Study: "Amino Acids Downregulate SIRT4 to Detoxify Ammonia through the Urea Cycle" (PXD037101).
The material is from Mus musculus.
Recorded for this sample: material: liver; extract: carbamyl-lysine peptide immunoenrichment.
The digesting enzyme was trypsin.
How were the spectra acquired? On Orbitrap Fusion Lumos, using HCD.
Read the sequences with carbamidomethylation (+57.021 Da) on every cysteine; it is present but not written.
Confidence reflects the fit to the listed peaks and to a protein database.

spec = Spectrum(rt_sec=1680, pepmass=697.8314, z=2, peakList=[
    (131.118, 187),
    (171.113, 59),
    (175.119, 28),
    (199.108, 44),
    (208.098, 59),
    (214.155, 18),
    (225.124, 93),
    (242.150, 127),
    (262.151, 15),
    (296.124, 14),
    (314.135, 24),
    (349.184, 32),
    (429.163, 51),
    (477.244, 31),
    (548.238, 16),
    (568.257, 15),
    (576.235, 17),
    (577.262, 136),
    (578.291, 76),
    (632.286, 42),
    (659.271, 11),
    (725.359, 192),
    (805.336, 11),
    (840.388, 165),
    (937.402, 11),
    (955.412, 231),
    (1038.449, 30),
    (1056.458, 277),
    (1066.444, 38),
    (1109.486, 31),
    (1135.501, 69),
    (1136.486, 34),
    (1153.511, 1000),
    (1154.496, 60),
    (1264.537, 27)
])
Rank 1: LQPTDDFTQSSR
Match confidence: 0.99
Modified residues: none | Elemental formula: C58H91N17O23 | Error: +0.6 ppm | Share of listed intensity explained: 87% | Bond coverage: 10 of 11
Matched peaks: {"int(PT-CO)": 171.113, "y1": 175.119, "int(PT)": 199.108, "a2": 214.155, "b2-NH3": 225.124, "b2": 242.150, "y2": 262.151, "int(PTD-H2O)": 296.124, "int(PTD)": 314.135, "y3": 349.184, "int(PTDD)": 429.163, "y4": 477.244, "y10-H2O^2": 568.257, "int(PTDDF)": 576.235, "y10^2": 577.262, "y5": 578.291, "y11-H2O^2": 632.286, "y6": 725.359, "y7": 840.388, "y8-H2O": 937.402, "y8": 955.412, "y9-H2O": 1038.449, "y9": 1056.458, "y10-H2O": 1135.501, "y10-NH3": 1136.486, "y10": 1153.511, "y11-NH3": 1264.537}